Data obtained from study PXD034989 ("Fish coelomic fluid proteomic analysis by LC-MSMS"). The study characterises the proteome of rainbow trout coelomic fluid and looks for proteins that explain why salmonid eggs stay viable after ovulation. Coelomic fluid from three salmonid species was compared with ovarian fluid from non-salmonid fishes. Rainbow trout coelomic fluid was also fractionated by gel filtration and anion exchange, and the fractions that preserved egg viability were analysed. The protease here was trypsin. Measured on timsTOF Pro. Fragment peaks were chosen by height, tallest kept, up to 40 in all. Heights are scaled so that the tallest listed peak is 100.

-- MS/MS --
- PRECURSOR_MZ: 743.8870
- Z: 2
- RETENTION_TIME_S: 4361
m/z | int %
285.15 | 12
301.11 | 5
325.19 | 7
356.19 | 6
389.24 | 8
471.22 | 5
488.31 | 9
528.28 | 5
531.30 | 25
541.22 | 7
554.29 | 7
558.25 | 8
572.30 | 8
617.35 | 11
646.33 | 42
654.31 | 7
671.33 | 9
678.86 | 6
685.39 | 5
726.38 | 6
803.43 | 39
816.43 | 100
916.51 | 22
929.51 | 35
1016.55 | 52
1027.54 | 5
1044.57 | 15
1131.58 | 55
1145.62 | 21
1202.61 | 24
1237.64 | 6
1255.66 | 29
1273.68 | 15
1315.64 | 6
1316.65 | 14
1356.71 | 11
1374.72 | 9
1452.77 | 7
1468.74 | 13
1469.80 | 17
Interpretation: GINADSLAVDWVAR
Reliability: very strong
Theoretical neutral mass: 1485.7576 Da | Explained intensity: 58% | Observed mass: 1485.759 Da
What each peak is: [(531.30, "y_4"), (646.33, "y_5"), (816.43, "y_7"), (929.51, "y_8"), (1016.55, "y_9"), (1131.58, "y_10"), (1202.61, "y_11"), (1316.65, "y_12"), (285.15, "b_3"), (356.19, "b_4"), (471.22, "b_5"), (558.25, "b_6"), (671.33, "b_7"), (541.22, "b_6-NH3"), (654.31, "b_7-NH3")]
Probably co-isolated: LTQTQIWEVIEK, 2+, precursor 744.41. Ions: y_3 389.24, y_4 488.31, b_5 572.30, y_5 617.35, b_6 685.39, y_6 803.43, y_7 916.51, y_8 1044.57, y_9 1145.62, y_10 1273.68, y_11 1374.72